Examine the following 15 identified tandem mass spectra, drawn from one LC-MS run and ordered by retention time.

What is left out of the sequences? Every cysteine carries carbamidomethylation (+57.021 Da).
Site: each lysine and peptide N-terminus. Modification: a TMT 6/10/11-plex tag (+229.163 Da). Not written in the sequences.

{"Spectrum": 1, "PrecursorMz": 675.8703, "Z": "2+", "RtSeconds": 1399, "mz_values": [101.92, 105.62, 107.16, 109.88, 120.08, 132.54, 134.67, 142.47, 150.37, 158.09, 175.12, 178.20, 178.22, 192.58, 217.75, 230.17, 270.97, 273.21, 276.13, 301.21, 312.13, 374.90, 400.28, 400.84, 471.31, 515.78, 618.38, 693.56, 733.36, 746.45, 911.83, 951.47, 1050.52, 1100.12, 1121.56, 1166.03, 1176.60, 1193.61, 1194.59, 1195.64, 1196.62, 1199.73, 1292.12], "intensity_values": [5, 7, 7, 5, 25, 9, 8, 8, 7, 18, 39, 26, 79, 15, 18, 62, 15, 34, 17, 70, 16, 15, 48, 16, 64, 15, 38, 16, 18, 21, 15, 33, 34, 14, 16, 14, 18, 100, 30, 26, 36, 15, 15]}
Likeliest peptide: AVAFQNSQTR
Confidence in the match: 99%
Explained intensity: 46% | Measured neutral mass: 1349.726 Da
Assigned peaks: immonium F 120.08, y1-NH3 158.09, y1 175.12, intact tag 230.17, a1 273.21, b1 301.21, b2 400.28, b3 471.31, b4 618.38, y6 733.36, b5 746.45, y8 951.47, y9 1050.52

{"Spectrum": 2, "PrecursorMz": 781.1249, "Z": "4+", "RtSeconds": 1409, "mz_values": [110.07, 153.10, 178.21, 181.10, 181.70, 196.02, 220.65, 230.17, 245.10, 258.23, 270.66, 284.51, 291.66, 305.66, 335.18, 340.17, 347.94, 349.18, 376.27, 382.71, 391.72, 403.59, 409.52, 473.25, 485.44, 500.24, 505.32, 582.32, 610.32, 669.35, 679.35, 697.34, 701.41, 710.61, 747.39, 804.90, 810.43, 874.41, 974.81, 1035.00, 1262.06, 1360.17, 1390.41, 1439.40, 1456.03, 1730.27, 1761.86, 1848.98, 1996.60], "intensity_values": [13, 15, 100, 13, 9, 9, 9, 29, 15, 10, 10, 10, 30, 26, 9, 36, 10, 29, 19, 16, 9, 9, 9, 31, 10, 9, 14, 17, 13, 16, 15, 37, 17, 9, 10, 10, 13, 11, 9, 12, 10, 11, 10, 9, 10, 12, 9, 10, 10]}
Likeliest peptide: EGGHSLPM[Oxidation]SQEDDEEEEKDEK
Confidence in the match: 90%
Explained intensity: 40% | Measured neutral mass: 3120.470 Da
Assigned peaks: immonium H 110.07, intact tag 230.17, b4++ 305.66, b5-H2O++ 340.17, b5++ 349.18, y1 376.27, b3 473.25, y2 505.32, a4 582.32, b4 610.32, a5 669.35, b5 697.34, y8++ 747.39, y9++ 804.90, b6 810.43

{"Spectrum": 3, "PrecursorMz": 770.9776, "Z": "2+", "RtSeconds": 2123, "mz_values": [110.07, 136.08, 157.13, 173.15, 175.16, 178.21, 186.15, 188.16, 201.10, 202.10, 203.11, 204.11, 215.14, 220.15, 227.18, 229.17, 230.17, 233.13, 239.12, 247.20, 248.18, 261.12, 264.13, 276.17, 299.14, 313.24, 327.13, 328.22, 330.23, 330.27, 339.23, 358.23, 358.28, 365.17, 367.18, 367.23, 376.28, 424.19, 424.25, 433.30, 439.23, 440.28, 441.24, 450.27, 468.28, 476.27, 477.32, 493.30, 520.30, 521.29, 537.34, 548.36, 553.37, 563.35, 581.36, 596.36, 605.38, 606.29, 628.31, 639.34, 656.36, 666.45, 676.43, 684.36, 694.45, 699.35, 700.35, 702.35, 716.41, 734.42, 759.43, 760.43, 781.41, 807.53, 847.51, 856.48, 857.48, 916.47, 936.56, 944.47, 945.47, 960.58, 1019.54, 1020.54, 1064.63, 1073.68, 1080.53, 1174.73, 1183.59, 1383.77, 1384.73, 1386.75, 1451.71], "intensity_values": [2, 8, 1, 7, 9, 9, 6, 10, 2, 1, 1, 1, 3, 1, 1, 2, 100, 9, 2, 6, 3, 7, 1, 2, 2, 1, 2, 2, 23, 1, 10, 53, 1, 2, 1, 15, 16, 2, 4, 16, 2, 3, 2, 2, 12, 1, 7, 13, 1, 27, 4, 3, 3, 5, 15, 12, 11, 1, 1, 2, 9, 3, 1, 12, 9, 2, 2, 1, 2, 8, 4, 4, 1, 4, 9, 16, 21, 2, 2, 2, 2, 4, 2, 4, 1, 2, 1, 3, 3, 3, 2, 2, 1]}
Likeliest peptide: HTLIIEGATK
Confidence in the match: 99%
Explained intensity: 40% | Measured neutral mass: 1539.941 Da
Assigned peaks: immonium H 110.07, intact tag 230.17, internal TLI 328.22, a1 339.23, b1 367.23, y1 376.28, a2 440.28, b2-H2O 450.27, b2 468.28, y2 477.32, y3 548.36, a3 553.37, b3-H2O 563.35, b3 581.36, y4 605.38, a4 666.45, b4-H2O 676.43, b4 694.45, y5-H2O 716.41, y5 734.42, b5 807.53, y6 847.51, b8 1064.63, y8 1073.68, y9 1174.73

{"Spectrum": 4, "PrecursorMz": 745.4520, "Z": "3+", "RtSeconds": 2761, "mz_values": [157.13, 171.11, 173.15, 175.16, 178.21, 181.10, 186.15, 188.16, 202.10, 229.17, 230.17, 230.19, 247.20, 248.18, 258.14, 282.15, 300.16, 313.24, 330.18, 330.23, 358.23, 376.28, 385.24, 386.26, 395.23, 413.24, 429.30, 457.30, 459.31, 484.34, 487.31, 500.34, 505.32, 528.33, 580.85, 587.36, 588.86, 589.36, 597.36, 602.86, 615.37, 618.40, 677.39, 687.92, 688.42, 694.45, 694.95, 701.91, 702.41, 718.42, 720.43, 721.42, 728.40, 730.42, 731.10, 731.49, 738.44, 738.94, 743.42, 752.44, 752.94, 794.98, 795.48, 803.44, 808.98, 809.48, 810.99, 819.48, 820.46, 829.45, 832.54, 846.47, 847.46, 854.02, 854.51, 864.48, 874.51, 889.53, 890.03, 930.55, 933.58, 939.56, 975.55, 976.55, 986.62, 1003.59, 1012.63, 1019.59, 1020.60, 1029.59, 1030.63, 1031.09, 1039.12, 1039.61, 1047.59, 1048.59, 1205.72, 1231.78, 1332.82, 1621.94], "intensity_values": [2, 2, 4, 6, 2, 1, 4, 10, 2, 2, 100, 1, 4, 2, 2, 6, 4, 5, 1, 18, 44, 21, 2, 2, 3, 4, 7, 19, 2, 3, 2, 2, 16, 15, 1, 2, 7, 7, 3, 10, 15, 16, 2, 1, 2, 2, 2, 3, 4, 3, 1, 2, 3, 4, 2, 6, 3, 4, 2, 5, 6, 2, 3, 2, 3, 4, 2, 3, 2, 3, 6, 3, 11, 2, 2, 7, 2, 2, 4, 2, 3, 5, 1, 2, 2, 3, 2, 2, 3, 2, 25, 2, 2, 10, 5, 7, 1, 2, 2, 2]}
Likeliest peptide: QVASMTKPTTIIEK
Confidence in the match: 99%
Explained intensity: 69% | Measured neutral mass: 2233.334 Da
Assigned peaks: internal VA 171.11, intact tag 230.17, internal VAS 258.14, internal PTT-H2O 282.15, internal PTT 300.16, a1 330.23, b1 358.23, y1 376.28, internal PTTI 413.24, a2 429.30, b2 457.30, internal TK 459.31, y2-H2O 487.31, a3 500.34, y2 505.32, b3 528.33, b4-H2O 597.36, b7++ 602.86, b4 615.37, y3 618.40, internal SMTK 677.39, y8++ 694.45, y8++ isotope 694.95, b9++ 701.91, b9++ isotope 702.41, b5-H2O 728.40, y4 731.49, b10++ 752.44, b10++ isotope 752.94, b11++ 808.98, b11++ isotope 809.48, b6-H2O 829.45, y5 832.54, b6 847.46, y11++ 854.02, y11++ isotope 854.51, y12++ 889.53, y13-NH3++ 930.55, y6 933.58, y7-H2O 1012.63, y7 1030.63

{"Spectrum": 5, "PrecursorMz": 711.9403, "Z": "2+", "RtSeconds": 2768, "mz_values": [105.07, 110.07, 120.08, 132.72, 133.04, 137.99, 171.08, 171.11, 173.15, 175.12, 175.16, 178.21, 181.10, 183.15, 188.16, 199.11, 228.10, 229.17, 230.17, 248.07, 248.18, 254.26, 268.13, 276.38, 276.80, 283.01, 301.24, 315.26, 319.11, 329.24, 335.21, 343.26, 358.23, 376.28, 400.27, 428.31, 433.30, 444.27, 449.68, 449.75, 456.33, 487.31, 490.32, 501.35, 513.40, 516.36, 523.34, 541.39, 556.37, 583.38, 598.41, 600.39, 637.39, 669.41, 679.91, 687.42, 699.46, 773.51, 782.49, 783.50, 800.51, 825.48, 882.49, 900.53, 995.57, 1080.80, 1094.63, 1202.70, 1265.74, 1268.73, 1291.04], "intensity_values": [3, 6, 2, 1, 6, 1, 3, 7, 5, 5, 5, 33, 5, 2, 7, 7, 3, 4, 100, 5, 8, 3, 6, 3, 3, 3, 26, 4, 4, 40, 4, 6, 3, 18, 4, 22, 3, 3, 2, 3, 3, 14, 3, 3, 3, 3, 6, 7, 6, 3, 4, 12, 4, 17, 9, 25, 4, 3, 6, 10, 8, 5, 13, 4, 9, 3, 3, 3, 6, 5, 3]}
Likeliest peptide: VVLGTSNFK
Confidence in the match: 99%
Explained intensity: 46% | Measured neutral mass: 1421.866 Da
Assigned peaks: immonium F 120.08, intact tag 230.17, a1 301.24, b1 329.24, y1 376.28, b2 428.31, a3 513.40, y2 523.34, b3 541.39, b4 598.41, y3 637.39, b5 699.46, y5 825.48, y6 882.49, b7 900.53, y7 995.57, y8 1094.63

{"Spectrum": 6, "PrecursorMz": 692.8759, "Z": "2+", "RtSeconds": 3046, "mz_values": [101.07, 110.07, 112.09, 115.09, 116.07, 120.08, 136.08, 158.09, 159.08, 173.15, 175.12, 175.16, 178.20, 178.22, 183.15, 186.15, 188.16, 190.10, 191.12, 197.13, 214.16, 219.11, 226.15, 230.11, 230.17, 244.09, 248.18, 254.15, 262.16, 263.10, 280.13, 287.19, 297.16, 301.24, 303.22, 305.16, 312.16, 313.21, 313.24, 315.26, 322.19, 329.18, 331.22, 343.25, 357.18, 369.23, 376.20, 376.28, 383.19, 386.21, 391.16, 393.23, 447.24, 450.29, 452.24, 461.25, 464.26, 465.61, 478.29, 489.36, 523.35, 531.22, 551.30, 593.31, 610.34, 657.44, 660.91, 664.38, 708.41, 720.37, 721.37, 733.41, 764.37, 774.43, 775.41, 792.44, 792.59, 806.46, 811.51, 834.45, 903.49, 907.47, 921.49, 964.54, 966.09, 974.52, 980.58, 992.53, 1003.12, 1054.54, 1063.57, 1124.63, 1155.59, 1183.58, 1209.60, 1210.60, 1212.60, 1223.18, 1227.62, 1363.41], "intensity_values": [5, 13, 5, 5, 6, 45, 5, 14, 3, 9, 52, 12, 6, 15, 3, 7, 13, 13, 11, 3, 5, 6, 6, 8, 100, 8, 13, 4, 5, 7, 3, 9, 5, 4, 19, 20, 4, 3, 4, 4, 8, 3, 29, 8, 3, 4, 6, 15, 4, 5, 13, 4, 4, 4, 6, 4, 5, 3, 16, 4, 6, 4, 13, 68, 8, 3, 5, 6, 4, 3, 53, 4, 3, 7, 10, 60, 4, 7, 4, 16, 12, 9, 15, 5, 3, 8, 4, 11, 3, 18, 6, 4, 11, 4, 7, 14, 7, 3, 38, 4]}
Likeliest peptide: TFDQISAAFR
Confidence in the match: 99%
Explained intensity: 65% | Measured neutral mass: 1383.737 Da
Assigned peaks: immonium Q 101.07, immonium R-NH3 112.09, immonium F 120.08, y1-NH3 158.09, internal SA 159.08, y1 175.12, internal AF-CO 191.12, internal AF 219.11, internal SAA 230.11, intact tag 230.17, internal DQ 244.09, internal FD 263.10, a1 303.22, y2-NH3 305.16, y2 322.19, b1 331.22, internal DQI 357.18, y3-NH3 376.20, internal FDQ 391.16, y3 393.23, y4-NH3 447.24, a2 450.29, y4 464.26, b2 478.29, y5 551.30, b3 593.31, y6 664.38, b4 721.37, y7-H2O 774.43, y7-NH3 775.41, y7 792.44, a5 806.46, b5 834.45, b6-H2O 903.49, y8 907.47, b6 921.49, a7 964.54, b7-H2O 974.52, b7 992.53, y9 1054.54, b8 1063.57

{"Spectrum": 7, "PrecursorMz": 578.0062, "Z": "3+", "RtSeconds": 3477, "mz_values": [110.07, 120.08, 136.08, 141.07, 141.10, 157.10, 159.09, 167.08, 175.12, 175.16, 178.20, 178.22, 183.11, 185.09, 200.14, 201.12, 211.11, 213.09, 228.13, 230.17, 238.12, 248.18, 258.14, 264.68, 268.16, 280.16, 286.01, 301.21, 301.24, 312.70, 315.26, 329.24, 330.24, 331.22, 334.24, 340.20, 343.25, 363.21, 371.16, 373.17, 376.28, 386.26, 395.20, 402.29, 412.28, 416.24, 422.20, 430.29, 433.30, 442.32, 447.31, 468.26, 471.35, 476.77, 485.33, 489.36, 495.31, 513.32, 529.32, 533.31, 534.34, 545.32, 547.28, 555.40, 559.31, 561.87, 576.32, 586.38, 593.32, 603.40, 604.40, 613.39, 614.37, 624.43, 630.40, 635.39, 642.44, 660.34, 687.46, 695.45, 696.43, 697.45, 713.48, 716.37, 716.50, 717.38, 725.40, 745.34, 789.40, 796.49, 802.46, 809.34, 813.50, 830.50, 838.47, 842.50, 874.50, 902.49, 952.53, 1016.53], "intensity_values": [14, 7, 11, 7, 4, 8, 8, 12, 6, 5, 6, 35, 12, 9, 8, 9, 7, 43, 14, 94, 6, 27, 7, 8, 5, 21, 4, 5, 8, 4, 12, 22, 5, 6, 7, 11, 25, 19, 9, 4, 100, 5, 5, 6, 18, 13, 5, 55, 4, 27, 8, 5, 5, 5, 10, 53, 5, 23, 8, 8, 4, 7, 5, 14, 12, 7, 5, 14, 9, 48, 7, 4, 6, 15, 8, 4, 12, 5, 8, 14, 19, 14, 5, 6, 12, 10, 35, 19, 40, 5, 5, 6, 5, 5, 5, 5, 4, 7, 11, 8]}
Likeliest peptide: ISM[Oxidation]PDLNLNLK
Confidence in the match: 99%
Explained intensity: 44% | Measured neutral mass: 1730.997 Da
Assigned peaks: intact tag 230.17, a1 315.26, b1 343.25, y1 376.28, a2 402.29, b2-H2O 412.28, b2 430.29, y2 489.36, b3-CH4SO 513.32, b3-H2O 559.31, y3-NH3 586.38, y3 603.40, y4 716.50, b5-CH4SO 725.40, b5 789.40, y5-NH3 813.50, a6 874.50, b6 902.49, b7-CH4SO 952.53, b7 1016.53

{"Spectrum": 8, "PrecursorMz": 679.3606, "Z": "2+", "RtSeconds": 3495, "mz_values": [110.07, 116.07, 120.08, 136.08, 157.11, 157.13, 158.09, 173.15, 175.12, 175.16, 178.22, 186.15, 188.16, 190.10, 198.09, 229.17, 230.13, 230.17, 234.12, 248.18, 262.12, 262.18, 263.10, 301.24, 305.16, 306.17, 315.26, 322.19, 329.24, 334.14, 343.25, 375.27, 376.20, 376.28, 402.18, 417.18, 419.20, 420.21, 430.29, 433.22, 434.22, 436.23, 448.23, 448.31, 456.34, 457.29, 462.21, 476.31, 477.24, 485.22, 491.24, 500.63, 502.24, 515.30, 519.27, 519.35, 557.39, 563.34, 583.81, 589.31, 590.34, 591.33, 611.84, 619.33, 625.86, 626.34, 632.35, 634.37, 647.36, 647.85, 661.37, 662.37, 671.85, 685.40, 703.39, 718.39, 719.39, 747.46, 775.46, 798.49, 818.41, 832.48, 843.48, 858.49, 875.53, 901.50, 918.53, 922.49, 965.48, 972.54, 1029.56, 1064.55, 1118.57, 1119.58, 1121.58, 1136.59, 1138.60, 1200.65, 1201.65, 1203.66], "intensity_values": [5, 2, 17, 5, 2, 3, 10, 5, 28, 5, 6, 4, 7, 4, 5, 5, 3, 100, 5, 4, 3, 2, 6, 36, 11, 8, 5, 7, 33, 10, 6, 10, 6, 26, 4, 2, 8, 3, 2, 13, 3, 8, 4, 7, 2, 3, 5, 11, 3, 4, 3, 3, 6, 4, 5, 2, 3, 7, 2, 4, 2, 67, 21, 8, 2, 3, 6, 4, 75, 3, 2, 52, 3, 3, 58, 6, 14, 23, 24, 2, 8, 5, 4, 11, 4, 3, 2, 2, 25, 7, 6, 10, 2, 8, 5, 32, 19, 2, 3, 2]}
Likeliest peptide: VFDAIM[Oxidation]NFR
Confidence in the match: 99%
Explained intensity: 62% | Measured neutral mass: 1356.707 Da
Assigned peaks: immonium F 120.08, y1-H2O 157.11, y1-NH3 158.09, y1 175.12, intact tag 230.17, a1 301.24, y2-NH3 305.16, y2 322.19, b1 329.24, internal FDA 334.14, y3-NH3 419.20, y3 436.23, a2 448.31, b2 476.31, y4-CH4SO 519.27, a3 563.34, b3 591.33, y5-CH4SO 632.35, p-CH4SO++ 647.36, b4 662.37, y6-CH4SO 703.39, a5 747.46, b5 775.46, y7-CH4SO 818.41, b6-CH4SO 858.49, b6 922.49, y8-CH4SO 965.48, b7-CH4SO 972.54

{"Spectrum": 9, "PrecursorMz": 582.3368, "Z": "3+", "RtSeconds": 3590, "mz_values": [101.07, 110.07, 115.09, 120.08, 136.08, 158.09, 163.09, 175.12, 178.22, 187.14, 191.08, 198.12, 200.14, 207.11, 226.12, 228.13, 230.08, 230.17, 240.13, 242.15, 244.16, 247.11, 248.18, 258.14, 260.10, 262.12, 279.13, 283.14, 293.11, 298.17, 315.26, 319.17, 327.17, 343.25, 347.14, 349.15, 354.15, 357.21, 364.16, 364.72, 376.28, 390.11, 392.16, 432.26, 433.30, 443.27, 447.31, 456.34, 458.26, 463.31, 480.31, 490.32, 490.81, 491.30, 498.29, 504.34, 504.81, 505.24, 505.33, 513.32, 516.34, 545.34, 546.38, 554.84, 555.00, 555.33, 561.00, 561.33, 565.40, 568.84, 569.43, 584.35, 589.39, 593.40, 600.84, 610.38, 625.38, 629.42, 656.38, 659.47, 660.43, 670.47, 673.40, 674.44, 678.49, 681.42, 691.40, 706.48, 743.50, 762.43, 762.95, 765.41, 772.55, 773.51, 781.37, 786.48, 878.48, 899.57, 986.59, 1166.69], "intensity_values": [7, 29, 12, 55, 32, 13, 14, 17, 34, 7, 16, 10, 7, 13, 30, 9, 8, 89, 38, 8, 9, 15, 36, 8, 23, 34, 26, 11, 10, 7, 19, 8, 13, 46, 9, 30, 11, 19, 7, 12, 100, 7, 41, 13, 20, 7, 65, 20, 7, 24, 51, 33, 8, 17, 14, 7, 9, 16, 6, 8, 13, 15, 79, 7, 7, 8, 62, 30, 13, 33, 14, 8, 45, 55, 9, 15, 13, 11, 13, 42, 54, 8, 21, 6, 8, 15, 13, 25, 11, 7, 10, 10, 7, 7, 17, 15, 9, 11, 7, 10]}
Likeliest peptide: ERPM[Oxidation]SLLQLLGSR
Confidence in the match: 90%
Explained intensity: 16% | Measured neutral mass: 1743.989 Da
Assigned peaks: immonium Q 101.07, y1-NH3 158.09, y1 175.12, intact tag 230.17, b3-NH3++ 298.17, y3 319.17, y4 432.26, b2-NH3 498.29, y5 545.34, p-CH4SO+++ 561.00, b8++ 600.84, y6-NH3 656.38, y6 673.40, y7 786.48, y8 899.57, y9 986.59, y11-CH4SO 1166.69

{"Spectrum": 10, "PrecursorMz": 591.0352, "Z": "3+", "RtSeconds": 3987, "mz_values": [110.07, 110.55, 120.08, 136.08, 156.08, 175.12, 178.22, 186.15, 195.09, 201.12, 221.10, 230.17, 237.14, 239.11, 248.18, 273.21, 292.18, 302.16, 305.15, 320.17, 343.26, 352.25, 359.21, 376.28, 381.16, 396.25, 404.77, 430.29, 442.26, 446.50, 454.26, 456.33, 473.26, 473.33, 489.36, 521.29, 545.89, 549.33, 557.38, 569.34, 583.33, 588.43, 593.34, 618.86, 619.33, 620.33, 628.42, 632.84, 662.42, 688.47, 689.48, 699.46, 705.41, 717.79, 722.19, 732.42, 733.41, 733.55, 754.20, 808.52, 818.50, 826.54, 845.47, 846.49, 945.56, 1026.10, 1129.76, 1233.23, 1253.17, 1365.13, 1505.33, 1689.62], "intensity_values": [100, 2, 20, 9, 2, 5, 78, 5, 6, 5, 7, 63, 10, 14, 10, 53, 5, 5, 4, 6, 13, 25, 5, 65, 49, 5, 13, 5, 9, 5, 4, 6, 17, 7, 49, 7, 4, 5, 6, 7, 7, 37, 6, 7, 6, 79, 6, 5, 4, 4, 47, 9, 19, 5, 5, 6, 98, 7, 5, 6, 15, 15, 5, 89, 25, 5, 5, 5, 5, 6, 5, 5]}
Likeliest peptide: EGGFLLVHTVLK
Confidence in the match: 99%
Explained intensity: 63% | Measured neutral mass: 1770.084 Da
Assigned peaks: immonium H 110.07, immonium F 120.08, internal HT-H2O 221.10, intact tag 230.17, internal VH 237.14, internal HT 239.11, b1 359.21, y1 376.28, y5-H2O++ 404.77, b3 473.26, y2 489.36, b9-H2O++ 583.33, y3 588.43, b4 620.33, y4 689.48, a5 705.41, b5 733.41, y5-H2O 808.52, a6 818.50, y5 826.54, b6 846.49, b7 945.56

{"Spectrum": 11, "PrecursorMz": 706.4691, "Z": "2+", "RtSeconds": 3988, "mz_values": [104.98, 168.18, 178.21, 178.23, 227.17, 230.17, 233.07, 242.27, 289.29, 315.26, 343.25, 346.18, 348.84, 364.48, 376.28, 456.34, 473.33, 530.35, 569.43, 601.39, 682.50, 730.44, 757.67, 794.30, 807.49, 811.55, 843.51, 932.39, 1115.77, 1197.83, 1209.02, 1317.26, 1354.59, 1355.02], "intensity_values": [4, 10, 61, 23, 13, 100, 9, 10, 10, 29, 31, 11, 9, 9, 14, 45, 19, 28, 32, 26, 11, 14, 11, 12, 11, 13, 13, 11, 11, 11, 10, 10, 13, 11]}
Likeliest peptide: ILLLEAGPK
Confidence in the match: 99%
Explained intensity: 59% | Measured neutral mass: 1410.924 Da
Assigned peaks: internal LL 227.17, intact tag 230.17, a1 315.26, b1 343.25, y1 376.28, b2 456.34, y2 473.33, y3 530.35, b3 569.43, y4 601.39, b4 682.50, y5 730.44, b5 811.55, y6 843.51

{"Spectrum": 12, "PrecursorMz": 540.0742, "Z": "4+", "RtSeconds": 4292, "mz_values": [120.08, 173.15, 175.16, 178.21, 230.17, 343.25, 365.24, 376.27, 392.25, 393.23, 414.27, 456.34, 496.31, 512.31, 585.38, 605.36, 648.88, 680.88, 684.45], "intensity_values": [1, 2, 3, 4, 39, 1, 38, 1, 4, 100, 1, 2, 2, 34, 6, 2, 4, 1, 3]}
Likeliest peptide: LLEVLSGEM[Oxidation]LPRPTK
Confidence in the match: 90%
Explained intensity: 24% | Measured neutral mass: 2156.268 Da
Assigned peaks: intact tag 230.17, b1 343.25, y1 376.27, y5++ 414.27, b2 456.34, b3 585.38, y10-CH4SO++ 648.88, y10++ 680.88, b4 684.45

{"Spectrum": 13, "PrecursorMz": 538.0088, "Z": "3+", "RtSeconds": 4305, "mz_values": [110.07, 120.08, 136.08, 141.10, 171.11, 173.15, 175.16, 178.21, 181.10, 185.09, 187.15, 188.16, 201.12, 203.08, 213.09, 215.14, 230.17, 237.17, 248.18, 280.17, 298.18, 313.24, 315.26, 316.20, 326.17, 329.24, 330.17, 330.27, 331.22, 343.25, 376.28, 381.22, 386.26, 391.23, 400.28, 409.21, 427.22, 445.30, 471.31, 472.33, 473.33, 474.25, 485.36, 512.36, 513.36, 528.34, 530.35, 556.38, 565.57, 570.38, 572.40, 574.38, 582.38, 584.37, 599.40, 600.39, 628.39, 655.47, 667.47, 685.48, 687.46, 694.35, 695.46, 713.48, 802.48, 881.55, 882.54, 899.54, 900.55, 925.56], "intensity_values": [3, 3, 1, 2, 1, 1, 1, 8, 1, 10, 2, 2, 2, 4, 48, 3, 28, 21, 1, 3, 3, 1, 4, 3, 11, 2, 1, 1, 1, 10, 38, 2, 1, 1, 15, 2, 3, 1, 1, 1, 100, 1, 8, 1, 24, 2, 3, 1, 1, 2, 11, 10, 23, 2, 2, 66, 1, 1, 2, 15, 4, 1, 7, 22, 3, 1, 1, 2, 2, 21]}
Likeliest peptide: LGLSIPDLTPK
Confidence in the match: 99%
Explained intensity: 88% | Measured neutral mass: 1611.005 Da
Assigned peaks: internal GL 171.11, internal PD-CO 185.09, internal LT-CO 187.15, internal LS 201.12, internal PD 213.09, internal LT 215.14, intact tag 230.17, y2++ 237.17, internal SIP-H2O 280.17, internal SIP 298.18, a1 315.26, internal IPD 326.17, internal DLT 330.17, b1 343.25, y1 376.28, b2 400.28, internal PDLT 427.22, y2 473.33, a3 485.36, b3 513.36, a4 572.40, y3 574.38, b4-H2O 582.38, b4 600.39, a5 685.48, y4 687.46, b5-H2O 695.46, b5 713.48, y5 802.48, y6 899.54, b7 925.56

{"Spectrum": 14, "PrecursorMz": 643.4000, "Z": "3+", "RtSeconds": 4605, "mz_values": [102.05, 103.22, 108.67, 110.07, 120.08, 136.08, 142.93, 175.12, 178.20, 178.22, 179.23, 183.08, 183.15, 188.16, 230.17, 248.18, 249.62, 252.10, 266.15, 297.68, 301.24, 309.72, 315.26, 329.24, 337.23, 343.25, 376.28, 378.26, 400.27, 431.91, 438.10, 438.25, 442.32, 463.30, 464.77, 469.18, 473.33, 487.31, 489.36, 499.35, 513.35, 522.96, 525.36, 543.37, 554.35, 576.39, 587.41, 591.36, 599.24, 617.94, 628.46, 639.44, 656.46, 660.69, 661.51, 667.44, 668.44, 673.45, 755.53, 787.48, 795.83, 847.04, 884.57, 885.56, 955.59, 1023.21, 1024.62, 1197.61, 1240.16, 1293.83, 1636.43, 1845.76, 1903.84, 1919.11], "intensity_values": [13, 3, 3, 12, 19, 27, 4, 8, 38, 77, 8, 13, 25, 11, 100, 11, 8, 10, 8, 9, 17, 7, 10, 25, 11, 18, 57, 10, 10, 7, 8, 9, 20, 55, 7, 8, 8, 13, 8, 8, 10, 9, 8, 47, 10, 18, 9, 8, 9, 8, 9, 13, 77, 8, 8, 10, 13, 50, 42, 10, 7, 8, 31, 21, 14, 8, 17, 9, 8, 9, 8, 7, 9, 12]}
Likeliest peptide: VLTIVEASVNPISK
Confidence in the match: 99%
Explained intensity: 49% | Measured neutral mass: 1927.178 Da
Assigned peaks: immonium E 102.05, intact tag 230.17, a1 301.24, b1 329.24, y4++ 337.23, y1 376.28, b2 442.32, y2 463.30, b3-H2O 525.36, b3 543.37, y3 576.39, a4 628.46, b4 656.46, y4 673.45, b5 755.53, y5 787.48, b6 884.57, b7 955.59, b8-H2O 1024.62

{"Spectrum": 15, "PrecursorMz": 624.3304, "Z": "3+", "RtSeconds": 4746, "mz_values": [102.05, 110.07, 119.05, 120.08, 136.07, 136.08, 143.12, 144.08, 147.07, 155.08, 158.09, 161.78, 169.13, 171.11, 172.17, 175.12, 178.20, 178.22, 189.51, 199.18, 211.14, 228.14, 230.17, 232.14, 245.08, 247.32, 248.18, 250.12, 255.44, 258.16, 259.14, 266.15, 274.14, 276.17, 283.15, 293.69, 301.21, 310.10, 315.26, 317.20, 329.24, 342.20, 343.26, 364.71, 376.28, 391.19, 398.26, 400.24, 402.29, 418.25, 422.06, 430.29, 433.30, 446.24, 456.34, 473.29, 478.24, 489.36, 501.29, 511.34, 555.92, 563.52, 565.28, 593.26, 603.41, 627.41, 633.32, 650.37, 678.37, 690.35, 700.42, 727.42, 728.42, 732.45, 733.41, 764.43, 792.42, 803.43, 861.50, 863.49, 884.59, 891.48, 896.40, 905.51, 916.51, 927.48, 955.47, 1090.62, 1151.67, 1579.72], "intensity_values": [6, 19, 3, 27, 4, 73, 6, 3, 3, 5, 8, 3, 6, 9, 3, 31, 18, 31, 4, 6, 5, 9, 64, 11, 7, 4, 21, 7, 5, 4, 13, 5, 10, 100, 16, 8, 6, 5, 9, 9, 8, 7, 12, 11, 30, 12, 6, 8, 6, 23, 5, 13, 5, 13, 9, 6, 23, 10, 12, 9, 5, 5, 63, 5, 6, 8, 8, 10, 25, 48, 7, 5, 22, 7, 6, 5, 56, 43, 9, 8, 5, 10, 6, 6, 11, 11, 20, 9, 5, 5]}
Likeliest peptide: STM[Oxidation]INYLLGLEDTR
Confidence in the match: 99%
Explained intensity: 58% | Measured neutral mass: 1869.969 Da
Assigned peaks: immonium E 102.05, immonium Y 136.08, internal LG-CO 143.12, y1-NH3 158.09, internal LG 171.11, y1 175.12, internal IN 228.14, intact tag 230.17, internal ED 245.08, y2-H2O 258.16, y2-NH3 259.14, y2 276.17, b1 317.20, y3 391.19, b2-H2O 400.24, b2 418.25, b3-CH4SO 501.29, b3 565.28, y5 633.32, a4 650.37, b4 678.37, y6 690.35, b5-CH4SO 728.42, b5 792.42, y7 803.43, b6-CH4SO 891.48, y8 916.51, a6 927.48, b6 955.47

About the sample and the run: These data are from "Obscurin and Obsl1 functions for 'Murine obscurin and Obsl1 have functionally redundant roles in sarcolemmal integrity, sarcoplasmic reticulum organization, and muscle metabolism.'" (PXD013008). The analysed material came from Mus musculus. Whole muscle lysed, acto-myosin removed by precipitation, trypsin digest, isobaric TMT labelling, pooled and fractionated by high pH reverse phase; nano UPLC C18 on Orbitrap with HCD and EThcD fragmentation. Experimental condition: run type: fraction series; material: soleus muscle. The digesting enzyme was trypsin. Mass spectrometer LTQ Orbitrap Elite, fragmentation HCD.